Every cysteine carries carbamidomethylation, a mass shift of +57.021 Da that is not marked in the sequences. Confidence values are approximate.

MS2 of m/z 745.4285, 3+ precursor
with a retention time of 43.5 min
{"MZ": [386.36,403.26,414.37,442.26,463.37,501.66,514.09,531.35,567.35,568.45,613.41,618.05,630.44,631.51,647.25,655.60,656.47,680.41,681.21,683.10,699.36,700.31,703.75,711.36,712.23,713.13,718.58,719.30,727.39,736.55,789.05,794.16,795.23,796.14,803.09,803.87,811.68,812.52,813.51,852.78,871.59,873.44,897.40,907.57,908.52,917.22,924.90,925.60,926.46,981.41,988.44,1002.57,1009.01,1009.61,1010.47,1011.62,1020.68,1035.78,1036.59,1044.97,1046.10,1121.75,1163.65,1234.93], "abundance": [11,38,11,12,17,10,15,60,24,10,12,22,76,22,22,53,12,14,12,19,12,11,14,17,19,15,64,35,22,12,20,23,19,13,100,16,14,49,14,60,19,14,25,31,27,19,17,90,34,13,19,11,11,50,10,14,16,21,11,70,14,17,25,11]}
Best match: ITNIQELLPVLEQIVQQGAK, confident, 99%
Modifications: none; Chemical formula: C100H172N26O31; Intensity explained: 56%; Bonds covered: 11 of 19; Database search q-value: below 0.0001; Stretches of unproven order: I1-I4, Q5-E6, P9-V10, Q13-I14, Q17-A19
Peak labels: 803.09 b14^2+, 925.60 b8, 630.44 y6, 1044.97 b19^2+, 852.78 b15^2+, 531.35 y5, 655.60 y12^2+, 812.52 b7, 403.26 y4, 926.46 b8 isotope, 907.57 b8-H2O or b16-H2O^2+, 897.40 y16^2+, 794.16 b14-H2O^2+, 618.05 b11^2+, 631.51 y6 isotope, 1035.78 b19-H2O^2+, 712.23 y13^2+, 871.59 y8, 1121.75 b10, 813.51 b7 isotope, 699.36 b6, 442.26 b4, 613.41 y6-NH3, 1234.93 b11, 414.37 a4

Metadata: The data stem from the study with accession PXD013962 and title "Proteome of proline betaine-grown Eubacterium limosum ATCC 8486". Biological source: Eubacterium limosum. Anaerobic cultures harvested at OD600 0.45; cryogrinding, RIPA and urea/thiourea lysis, TCA precipitation, trypsin digestion; 2D LC (high-pH C18, 8 fractions, then low-pH C18) on Orbitrap Fusion with CID/ETD ion-trap MS2. Conditions of this sample: strain: ATCC 8486; material: cells; medium: defined medium with 50 mM proline betaine; treatment: growth substrate proline betaine. Proteins were proteolysed with trypsin. MS instrument: Orbitrap Fusion. The fragment scans are low resolution (about ±0.5 m/z).